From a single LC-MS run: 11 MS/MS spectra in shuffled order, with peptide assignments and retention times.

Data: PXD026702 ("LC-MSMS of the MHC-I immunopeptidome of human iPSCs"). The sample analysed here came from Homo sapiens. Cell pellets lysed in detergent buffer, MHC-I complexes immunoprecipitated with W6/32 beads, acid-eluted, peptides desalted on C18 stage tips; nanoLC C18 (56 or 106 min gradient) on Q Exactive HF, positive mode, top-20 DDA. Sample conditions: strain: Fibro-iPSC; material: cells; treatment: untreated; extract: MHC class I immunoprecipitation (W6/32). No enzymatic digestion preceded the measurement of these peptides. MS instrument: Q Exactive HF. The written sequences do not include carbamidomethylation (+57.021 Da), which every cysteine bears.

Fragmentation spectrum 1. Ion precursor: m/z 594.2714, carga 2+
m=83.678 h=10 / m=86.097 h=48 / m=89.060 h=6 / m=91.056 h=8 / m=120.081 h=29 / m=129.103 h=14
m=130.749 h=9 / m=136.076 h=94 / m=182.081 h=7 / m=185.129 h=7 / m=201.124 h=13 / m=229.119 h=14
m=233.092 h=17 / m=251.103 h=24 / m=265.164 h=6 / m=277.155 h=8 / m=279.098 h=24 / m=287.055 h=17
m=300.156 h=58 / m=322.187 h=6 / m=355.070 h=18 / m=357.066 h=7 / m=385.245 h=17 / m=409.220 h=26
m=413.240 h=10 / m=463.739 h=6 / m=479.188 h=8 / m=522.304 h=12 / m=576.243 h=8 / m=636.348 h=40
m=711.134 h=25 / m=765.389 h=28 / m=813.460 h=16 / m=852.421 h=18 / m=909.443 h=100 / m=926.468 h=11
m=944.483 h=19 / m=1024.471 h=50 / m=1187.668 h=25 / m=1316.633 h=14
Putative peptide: YDGSENLSRF (99%)
Annotated peaks:
y8: 909.443
imm(Y): 136.076
y9: 1024.471
imm(L/I): 86.097
y5: 636.348
imm(F): 120.081
y6: 765.389
y3: 409.220
b2: 279.098
a2: 251.103
y7: 852.421
internal LS: 201.124
y4: 522.304
y2: 322.187
Retention time: 51.9 min

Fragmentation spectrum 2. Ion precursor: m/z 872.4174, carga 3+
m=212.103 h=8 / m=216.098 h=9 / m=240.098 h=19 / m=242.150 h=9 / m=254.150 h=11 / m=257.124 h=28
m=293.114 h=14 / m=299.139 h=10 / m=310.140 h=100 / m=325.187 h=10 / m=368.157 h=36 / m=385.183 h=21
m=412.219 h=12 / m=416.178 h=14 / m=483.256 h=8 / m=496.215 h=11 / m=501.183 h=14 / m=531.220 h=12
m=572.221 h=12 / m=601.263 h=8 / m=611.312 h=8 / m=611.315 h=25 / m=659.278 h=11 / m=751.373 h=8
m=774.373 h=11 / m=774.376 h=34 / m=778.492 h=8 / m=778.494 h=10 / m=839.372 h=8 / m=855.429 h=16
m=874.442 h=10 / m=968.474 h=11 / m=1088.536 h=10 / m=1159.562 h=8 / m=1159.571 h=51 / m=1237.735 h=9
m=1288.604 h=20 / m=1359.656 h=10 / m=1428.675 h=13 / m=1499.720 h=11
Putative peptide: GPVASAQYVSQAEASALQQQQYYQ (99%)
Annotated peaks:
y2: 310.140
b12: 1159.571
b8: 774.376
internal QQ: 257.124
b7: 611.315
internal QQQ: 385.183
b9-H2O: 855.429
y2-NH3: 293.114
internal SQAE: 416.178
b15-H2O: 1428.675
b5: 412.219
b16-H2O: 1499.720
b3: 254.150
b14: 1359.656
b4: 325.187
b11: 1088.536
internal LQ: 242.150
internal SQ: 216.098
y4: 601.263
b6: 483.256
Retention time: 66.1 min

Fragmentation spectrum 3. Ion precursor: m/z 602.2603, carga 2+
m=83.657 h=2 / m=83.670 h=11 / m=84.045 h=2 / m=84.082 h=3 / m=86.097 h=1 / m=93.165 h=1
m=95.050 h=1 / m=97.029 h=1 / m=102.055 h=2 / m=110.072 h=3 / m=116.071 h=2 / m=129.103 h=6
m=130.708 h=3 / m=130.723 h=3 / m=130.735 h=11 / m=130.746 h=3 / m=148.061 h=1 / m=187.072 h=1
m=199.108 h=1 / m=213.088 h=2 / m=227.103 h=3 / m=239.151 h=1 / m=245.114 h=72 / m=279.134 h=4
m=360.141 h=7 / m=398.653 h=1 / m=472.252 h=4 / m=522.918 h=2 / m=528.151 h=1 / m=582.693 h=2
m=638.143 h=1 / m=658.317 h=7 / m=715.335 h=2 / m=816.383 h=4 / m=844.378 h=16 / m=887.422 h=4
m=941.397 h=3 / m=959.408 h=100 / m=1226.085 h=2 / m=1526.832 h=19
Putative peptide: VRTDGEGEDPE (99%)
Annotated peaks:
b9: 959.408
y2: 245.114
b8: 844.378
b6: 658.317
y3: 360.141
b4: 472.252
a8: 816.383
y2-H2O: 227.103
b9-H2O: 941.397
b7: 715.335
imm(E): 102.055
internal DP: 213.088
imm(E-H2O): 84.045
y1: 148.061
internal GE: 187.072
b2-NH3: 239.151
Retention time: 20.0 min

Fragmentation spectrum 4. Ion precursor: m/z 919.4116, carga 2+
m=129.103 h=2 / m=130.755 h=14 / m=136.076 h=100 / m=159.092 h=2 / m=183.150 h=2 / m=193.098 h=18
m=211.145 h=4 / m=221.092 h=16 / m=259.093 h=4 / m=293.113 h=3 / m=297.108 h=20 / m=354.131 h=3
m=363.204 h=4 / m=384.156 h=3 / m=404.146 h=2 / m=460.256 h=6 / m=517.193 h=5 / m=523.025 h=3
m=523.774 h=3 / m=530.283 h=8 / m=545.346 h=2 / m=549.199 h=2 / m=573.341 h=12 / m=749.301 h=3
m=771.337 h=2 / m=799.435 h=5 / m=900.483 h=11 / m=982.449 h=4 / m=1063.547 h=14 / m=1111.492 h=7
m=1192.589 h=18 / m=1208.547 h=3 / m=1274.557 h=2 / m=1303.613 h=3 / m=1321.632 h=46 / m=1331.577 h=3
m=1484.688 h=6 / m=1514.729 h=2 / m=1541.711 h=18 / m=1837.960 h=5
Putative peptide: LPPPPAPETYEEYGYD (98%)
Annotated peaks:
imm(Y): 136.076
b12: 1321.632
y2: 297.108
b11: 1192.589
internal YG-CO: 193.098
b14: 1541.711
internal YG: 221.092
b10: 1063.547
b6: 573.341
b9: 900.483
b13: 1484.688
internal PPPPA: 460.256
y4: 517.193
b8: 799.435
internal PPPA: 363.204
internal EE: 259.093
b2: 211.145
internal YE: 293.113
b12-H2O: 1303.613
internal PETYEE: 749.301
y3: 354.131
internal YGY: 384.156
a2: 183.150
a6: 545.346
Retention time: 59.3 min

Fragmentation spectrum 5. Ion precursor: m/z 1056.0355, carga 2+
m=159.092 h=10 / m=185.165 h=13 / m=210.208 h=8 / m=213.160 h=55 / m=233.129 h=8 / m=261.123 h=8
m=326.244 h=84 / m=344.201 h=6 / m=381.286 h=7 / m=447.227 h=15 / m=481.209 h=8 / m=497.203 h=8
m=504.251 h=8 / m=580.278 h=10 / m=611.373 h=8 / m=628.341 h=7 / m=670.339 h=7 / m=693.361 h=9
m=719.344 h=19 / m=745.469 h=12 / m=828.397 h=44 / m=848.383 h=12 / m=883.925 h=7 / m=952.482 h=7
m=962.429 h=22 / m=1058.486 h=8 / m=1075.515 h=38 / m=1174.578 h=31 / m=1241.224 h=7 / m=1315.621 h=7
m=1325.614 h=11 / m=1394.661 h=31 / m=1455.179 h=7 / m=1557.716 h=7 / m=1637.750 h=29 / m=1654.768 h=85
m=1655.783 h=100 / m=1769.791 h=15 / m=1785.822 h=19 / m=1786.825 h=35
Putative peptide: VLLMPYGYVLNESQSRQN (99%)
Annotated peaks:
y14 isotope: 1655.783
y14: 1654.768
b3: 326.244
b2: 213.160
y9: 1075.515
y15 isotope: 1786.825
y12: 1394.661
y10: 1174.578
y14-NH3: 1637.750
y8: 962.429
y6: 719.344
y15: 1785.822
a2: 185.165
y7: 848.383
internal PYGYV: 580.278
internal PYGYVL: 693.361
y9-NH3: 1058.486
y4: 504.251
y2: 261.123
internal PYGY: 481.209
y13: 1557.716
Retention time: 79.6 min

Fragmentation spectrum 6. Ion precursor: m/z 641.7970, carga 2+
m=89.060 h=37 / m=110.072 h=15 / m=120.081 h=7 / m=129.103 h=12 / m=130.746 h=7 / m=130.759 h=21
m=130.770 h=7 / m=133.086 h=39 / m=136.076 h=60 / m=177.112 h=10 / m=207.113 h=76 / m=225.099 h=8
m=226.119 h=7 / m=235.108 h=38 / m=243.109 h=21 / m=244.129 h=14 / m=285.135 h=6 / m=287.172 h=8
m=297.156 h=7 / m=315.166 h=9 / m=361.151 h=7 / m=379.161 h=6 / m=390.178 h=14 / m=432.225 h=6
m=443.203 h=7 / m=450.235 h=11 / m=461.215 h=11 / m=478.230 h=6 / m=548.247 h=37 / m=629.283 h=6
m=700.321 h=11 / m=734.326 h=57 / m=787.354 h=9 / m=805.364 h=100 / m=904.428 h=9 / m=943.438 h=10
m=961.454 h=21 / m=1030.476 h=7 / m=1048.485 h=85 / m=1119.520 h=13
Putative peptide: YASGVAWSAFHS (99%)
Annotated peaks:
y7: 805.364
y10: 1048.485
a2: 207.113
imm(Y): 136.076
y6: 734.326
b2: 235.108
y5: 548.247
y2: 243.109
y9: 961.454
imm(H): 110.072
internal SGV: 244.129
y3: 390.178
y11: 1119.520
a5: 450.235
y4: 461.215
y9-H2O: 943.438
y8: 904.428
y7-H2O: 787.354
internal ASGV: 315.166
y2-H2O: 225.099
y4-H2O: 443.203
imm(F): 120.081
b4-H2O: 361.151
y10-H2O: 1030.476
internal SGV-H2O: 226.119
b4: 379.161
internal FH: 285.135
b5: 478.230
Retention time: 64.4 min

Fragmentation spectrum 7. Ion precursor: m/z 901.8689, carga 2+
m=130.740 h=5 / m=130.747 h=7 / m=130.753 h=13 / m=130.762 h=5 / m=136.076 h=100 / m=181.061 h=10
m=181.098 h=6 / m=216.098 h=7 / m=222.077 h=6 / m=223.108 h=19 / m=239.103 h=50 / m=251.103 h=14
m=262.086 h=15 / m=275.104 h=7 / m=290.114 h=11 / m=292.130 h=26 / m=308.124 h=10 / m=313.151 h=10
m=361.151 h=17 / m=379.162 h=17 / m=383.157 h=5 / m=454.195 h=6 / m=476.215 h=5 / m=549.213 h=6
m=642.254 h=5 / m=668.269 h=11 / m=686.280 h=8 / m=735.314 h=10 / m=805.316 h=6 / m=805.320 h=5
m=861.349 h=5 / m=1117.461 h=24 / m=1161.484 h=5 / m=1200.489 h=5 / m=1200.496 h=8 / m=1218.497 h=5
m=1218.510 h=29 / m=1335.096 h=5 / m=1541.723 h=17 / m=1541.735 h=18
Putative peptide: YQSYGSPSQYGMAGSYG (99%)
Annotated peaks:
imm(Y): 136.076
y2: 239.103
b11: 1218.510
b2: 292.130
y11: 1117.461
internal SY-CO: 223.108
b3-H2O: 361.151
b3: 379.162
internal SY: 251.103
b6-H2O: 668.269
y3-H2O: 308.124
internal PSQ: 313.151
b6: 686.280
b11-H2O: 1200.496
b2-NH3: 275.104
internal QS: 216.098
y5: 454.195
y7: 642.254
y8: 805.320
internal PSQY: 476.215
b10: 1161.484
y4: 383.157
Retention time: 52.9 min

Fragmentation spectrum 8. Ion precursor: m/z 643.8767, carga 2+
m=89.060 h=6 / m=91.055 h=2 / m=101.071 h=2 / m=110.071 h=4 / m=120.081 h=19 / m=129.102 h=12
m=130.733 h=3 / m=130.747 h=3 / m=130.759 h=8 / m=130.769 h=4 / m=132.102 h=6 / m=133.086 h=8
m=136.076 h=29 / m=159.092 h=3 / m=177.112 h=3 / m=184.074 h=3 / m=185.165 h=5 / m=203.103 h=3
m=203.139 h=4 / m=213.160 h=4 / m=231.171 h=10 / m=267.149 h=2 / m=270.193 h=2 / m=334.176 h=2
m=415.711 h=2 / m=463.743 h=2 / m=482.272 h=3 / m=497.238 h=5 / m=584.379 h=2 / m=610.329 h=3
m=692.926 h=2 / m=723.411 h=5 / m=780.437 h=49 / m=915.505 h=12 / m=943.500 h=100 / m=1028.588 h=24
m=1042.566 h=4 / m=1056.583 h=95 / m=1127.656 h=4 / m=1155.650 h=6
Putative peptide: RIPDQLGYLVL (99%)
Annotated peaks:
b8: 943.500
b9: 1056.583
b7: 780.437
imm(Y): 136.076
a9: 1028.588
a8: 915.505
y2: 231.171
b10: 1155.650
y1: 132.102
b6: 723.411
a10: 1127.656
y2-H2O: 213.160
b5: 610.329
b4: 482.272
internal LGY: 334.176
b2: 270.193
imm(Q): 101.071
b8-NH3++: 463.743
Retention time: 87.7 min

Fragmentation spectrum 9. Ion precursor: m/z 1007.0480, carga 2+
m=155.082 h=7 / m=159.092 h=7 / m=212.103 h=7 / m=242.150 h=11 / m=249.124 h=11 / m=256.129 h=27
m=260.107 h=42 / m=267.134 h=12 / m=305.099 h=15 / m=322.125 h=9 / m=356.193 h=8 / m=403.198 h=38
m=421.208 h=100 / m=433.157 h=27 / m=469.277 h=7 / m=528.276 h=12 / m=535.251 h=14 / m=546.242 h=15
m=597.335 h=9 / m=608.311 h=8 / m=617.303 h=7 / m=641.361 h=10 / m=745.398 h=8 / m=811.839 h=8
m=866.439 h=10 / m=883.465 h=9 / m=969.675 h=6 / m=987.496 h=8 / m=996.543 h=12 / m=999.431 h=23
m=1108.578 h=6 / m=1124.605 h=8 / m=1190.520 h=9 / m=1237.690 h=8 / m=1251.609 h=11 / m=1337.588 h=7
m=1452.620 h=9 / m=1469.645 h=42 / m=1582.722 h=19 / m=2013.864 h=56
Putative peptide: ISQQALQNLQLQLNPGTF (90%)
Annotated peaks:
y4: 421.208
y4-H2O: 403.198
internal PGT: 256.129
y5: 535.251
b9: 996.543
y2: 267.134
b5: 528.276
y2-H2O: 249.124
b8-NH3: 866.439
b6: 641.361
b8: 883.465
b11: 1237.690
b10: 1124.605
internal LQN: 356.193
internal LQNL: 469.277
Retention time: 83.9 min

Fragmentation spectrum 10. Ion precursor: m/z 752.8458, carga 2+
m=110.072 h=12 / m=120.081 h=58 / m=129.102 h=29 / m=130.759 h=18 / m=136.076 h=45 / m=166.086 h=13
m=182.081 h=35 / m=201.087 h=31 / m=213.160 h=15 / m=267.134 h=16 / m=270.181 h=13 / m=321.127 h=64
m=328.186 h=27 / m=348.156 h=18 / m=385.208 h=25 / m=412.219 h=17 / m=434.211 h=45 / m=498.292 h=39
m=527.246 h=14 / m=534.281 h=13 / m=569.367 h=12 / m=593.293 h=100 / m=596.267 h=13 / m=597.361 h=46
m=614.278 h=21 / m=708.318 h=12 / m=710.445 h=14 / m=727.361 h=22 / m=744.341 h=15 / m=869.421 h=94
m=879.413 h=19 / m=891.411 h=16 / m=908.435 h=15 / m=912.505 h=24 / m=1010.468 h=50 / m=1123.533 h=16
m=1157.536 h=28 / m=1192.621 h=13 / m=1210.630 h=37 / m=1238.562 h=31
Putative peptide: AEFFGGRNPFDTF (99%)
Annotated peaks:
imm(F): 120.081
y9: 1010.468
b2: 201.087
b11: 1238.562
y10: 1157.536
b8: 879.413
b3: 348.156
y2: 267.134
b10: 1123.533
prec-NH3++: 744.341
y1: 166.086
y12-H2O++: 708.318
Probable co-eluting peptide: LVDLGVLSDPGSGLY (2+), giving y1 182.081, b2 213.160, b3 328.186, b5 498.292, y6 593.293, b6 597.361, b7 710.445, y9 908.435, b9 912.505, b13 1210.630
Retention time: 87.3 min

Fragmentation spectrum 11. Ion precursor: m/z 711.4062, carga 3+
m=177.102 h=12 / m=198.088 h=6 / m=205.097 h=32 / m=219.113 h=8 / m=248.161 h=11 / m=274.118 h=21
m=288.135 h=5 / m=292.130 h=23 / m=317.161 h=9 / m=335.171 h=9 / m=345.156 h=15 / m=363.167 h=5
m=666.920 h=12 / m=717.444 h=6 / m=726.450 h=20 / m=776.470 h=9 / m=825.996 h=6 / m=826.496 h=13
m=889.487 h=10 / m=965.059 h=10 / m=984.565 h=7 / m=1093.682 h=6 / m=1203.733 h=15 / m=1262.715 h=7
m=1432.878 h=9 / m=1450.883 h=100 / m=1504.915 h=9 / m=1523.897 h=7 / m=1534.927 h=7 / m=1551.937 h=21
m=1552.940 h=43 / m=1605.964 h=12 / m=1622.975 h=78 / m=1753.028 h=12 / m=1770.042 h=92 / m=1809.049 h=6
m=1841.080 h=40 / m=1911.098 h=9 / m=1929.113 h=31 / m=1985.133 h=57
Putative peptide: FGSAFATPFLVVRHQLLKT (99%)
Annotated peaks:
y12: 1450.883
y15: 1770.042
y14: 1622.975
y18: 1985.133
y16: 1841.080
b2: 205.097
b3: 292.130
b3-H2O: 274.118
y13: 1551.937
b4-H2O: 345.156
a2: 177.102
y15-NH3: 1753.028
y2: 248.161
y17-NH3: 1911.098
y12-H2O: 1432.878
y13++: 776.470
a4: 335.171
internal AF: 219.113
y18-NH3++: 984.565
y9: 1093.682
b4: 363.167
Retention time: 87.8 min